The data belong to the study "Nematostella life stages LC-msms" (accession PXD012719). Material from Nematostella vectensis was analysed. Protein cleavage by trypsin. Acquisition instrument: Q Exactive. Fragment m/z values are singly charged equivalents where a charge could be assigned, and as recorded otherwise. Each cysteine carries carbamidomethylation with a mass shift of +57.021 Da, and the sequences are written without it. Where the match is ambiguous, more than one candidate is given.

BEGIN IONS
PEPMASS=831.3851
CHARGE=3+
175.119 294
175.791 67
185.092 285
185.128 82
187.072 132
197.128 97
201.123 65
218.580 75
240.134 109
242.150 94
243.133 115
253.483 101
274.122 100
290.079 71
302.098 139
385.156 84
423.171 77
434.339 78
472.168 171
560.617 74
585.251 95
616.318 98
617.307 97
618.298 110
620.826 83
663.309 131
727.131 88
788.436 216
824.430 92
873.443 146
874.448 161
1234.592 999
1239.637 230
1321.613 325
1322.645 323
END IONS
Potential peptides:
1. [Acetyl]-AADDGIECLALSPAFQQMLEDR: 0.90
Mods: acetylation on the N-terminus; Mass error: -1.0 ppm; Intensity explained: 55%; Backbone bonds with an ion: 7 of 21; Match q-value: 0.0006; Precursor neutral mass: 2491.133 Da; Residues the ladder does not order: A1-A2, D3-G5, E7-L11, P13-Q17, M18-D21
Annotation: y1 175.119, b2 185.092, int LA 185.128, int AD 187.072, int LS 201.123, int IE 243.133, int CL 274.122, int EC 290.079, int ADD 302.098, b5 472.168, b6 585.251, y5 663.309, y10 1234.592, y11 1321.613